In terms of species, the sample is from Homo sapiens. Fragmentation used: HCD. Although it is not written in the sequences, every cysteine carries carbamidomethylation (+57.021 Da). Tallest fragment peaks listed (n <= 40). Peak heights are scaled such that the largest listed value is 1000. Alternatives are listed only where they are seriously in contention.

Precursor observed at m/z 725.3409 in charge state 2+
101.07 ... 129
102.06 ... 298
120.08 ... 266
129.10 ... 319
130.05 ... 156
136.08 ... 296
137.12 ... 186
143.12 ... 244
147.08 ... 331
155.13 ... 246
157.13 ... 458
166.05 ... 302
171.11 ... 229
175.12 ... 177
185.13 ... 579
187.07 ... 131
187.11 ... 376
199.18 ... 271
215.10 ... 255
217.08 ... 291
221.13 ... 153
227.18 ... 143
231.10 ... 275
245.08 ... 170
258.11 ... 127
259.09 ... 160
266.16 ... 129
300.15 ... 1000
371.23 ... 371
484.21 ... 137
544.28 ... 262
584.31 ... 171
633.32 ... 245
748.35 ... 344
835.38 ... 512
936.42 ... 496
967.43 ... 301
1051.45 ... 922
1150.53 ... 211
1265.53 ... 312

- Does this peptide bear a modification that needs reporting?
  No reportable modification.

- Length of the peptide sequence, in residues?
  A total of 13 residues.

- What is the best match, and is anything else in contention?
    LADVDTSDEESIR 99%

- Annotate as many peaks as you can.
  102.06 → imm. E
157.13 → a2
175.12 → y1
185.13 → b2
187.07 → int AD
187.11 → int DV-CO
215.10 → int DV
217.08 → int DT
231.10 → int EE-CO
245.08 → int DE
259.09 → int EE
300.15 → b3
633.32 → y5
748.35 → y6
835.38 → y7
936.42 → y8
1051.45 → y9
1150.53 → y10
1265.53 → y11

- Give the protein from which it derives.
  Melanophilin (MLPH, Q9BV36), residues 308 to 320.

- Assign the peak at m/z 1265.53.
  The signal at m/z 1265.53 is annotated y11: the last 11 residues (DVDTSDEESIR), charge 1+.